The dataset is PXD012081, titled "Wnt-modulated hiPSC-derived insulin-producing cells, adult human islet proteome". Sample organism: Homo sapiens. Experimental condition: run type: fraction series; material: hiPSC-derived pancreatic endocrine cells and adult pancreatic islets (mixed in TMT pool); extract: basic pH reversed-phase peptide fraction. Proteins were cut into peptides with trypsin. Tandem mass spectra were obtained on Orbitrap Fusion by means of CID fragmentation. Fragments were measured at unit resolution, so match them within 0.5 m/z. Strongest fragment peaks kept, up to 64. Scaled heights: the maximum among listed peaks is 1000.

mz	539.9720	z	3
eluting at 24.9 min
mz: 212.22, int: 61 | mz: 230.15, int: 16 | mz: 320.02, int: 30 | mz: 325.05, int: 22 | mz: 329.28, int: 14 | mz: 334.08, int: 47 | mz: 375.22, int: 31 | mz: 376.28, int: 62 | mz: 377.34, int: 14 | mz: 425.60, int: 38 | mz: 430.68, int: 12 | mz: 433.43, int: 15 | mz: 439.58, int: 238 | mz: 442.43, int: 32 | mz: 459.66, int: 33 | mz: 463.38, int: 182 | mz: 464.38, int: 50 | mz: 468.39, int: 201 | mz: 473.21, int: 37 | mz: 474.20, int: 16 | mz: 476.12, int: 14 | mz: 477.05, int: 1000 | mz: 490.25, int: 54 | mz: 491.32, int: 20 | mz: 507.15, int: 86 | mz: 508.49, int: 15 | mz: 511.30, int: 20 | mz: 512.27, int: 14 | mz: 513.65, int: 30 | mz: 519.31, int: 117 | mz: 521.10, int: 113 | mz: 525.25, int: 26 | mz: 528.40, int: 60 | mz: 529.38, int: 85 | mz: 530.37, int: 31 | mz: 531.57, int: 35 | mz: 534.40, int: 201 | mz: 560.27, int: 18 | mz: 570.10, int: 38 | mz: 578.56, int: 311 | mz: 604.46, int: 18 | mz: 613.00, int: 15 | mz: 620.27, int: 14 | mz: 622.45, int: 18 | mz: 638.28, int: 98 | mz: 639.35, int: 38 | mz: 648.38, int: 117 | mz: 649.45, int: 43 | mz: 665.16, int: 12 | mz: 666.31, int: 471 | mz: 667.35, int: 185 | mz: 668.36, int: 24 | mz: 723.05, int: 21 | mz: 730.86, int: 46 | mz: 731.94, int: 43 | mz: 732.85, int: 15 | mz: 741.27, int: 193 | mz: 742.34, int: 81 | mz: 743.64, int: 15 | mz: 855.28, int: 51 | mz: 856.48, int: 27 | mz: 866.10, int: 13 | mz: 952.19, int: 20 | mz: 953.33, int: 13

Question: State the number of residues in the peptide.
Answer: Residue count: 10.

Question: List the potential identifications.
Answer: {"[+229.1629]-VISHPNYDSK[+229.1629]": 0.99}

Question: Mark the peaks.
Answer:
  376.28 y1
  377.34 y1 13C
  439.58 b6++
  442.43 b2
  463.38 y2
  464.38 y2 13C
  477.05 y6++
  521.10 b7++
  529.38 b3
  530.37 b3 13C
  534.40 precursor-H2O+++
  578.56 b8++ or y3
  638.28 a4
  648.38 b4-H2O
  649.45 b4-H2O 13C
  666.31 b4
  667.35 b4 13C
  741.27 y4
  742.34 y4 13C

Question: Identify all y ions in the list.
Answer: y1, y2, y4 and y6.

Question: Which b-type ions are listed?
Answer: b2, b3, b4, b6 and b7.

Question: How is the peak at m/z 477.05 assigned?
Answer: The peak at m/z 477.05 comes from y6++, that is, the last 6 residues (PNYDSK), charge 2+.

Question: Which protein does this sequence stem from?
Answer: Transmembrane protease serine 2 (TMPRSS2, O15393), residues 331 to 340.